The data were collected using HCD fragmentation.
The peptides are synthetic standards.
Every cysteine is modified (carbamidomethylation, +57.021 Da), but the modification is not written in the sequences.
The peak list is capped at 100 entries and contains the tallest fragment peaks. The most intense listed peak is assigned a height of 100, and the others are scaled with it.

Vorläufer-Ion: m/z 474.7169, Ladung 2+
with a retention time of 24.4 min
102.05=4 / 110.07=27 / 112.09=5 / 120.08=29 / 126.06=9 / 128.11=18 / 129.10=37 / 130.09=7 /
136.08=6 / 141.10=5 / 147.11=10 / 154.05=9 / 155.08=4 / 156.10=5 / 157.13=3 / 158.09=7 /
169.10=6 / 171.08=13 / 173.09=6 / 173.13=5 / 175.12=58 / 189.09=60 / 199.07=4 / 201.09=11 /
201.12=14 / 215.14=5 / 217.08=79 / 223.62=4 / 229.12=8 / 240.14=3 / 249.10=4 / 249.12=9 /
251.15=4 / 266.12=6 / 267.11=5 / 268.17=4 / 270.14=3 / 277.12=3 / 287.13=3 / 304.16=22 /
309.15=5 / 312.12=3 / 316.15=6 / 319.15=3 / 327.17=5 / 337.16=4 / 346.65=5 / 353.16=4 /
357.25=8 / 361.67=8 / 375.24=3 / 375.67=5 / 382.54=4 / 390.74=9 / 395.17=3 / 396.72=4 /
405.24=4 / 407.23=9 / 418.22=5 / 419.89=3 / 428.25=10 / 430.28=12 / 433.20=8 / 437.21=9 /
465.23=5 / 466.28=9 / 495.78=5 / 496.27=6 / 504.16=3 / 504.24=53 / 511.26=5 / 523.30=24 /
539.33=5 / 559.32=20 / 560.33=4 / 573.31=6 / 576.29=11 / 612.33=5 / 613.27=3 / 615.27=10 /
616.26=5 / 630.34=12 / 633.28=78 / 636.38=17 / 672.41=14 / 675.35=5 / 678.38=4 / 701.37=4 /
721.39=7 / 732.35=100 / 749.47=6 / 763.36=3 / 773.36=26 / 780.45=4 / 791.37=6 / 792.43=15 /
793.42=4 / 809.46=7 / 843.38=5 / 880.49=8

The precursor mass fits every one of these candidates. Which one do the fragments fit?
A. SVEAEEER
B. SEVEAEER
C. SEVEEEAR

Answer: B, SEVEAEER.

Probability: 99%
Labelled peaks: 175.12 -> y1, 304.16 -> y2, 433.20 -> y3, 504.24 -> y4, 633.28 -> y5, 732.35 -> y6, 217.08 -> b2, 316.15 -> b3, 158.09 -> y1-NH3, 287.13 -> y2-NH3, 615.27 -> y5-H2O, 843.38 -> y7-H2O, 199.07 -> b2-H2O, 189.09 -> a2, 173.09 -> internal EA-CO, 201.09 -> internal EA, 201.12 -> internal EV-CO, 229.12 -> internal EV, 102.05 -> Imm-E, 112.09 -> Imm-R-NH3